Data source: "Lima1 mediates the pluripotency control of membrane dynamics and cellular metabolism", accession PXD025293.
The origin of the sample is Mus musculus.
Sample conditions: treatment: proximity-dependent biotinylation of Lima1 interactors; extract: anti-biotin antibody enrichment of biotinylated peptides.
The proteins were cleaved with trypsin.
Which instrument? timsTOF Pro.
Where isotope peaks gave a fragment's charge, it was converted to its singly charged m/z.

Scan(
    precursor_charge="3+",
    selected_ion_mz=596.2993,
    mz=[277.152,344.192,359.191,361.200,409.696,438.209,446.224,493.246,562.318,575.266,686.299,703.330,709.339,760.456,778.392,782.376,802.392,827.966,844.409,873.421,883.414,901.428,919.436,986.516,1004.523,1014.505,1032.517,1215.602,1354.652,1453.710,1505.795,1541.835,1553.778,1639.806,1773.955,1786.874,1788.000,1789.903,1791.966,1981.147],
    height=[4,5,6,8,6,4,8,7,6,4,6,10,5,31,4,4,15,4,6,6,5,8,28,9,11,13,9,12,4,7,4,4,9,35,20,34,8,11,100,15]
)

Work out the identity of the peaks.
- y3, 359.191
- y4, 446.224
- b8++, 493.246
- y5, 575.266
- y6-NH3, 686.299
- y6, 703.330
- b6, 709.339
- y7, 802.392
- y10, 1215.602
- y12, 1453.710
- y14, 1639.806
- parent, 1786.874

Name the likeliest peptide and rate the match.
#1 FSVTHHYLVQESPDK, 0.99